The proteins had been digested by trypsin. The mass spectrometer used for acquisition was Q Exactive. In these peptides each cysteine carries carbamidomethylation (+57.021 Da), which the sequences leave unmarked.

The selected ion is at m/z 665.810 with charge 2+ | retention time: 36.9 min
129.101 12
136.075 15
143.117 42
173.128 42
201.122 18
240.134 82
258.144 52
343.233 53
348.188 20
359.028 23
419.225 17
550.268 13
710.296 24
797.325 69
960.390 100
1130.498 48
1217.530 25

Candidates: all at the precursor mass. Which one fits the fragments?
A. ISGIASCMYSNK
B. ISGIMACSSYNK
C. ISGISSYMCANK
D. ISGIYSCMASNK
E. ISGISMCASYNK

D - ISGIYSCMASNK. Matched b and y ion counts: 6 for A, 5 for B, 5 for C, 10 for D and 5 for E.

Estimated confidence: 99%
Assigned peaks: y3 = 348.19; y4 = 419.23; y5 = 550.27; y6 = 710.30; y7 = 797.33; y8 = 960.39; y10 = 1130.50; y11 = 1217.53; b2 = 201.12; b3 = 258.14; y1-18 = 129.10; b3-18 = 240.13; a2 = 173.13; imm Y = 136.08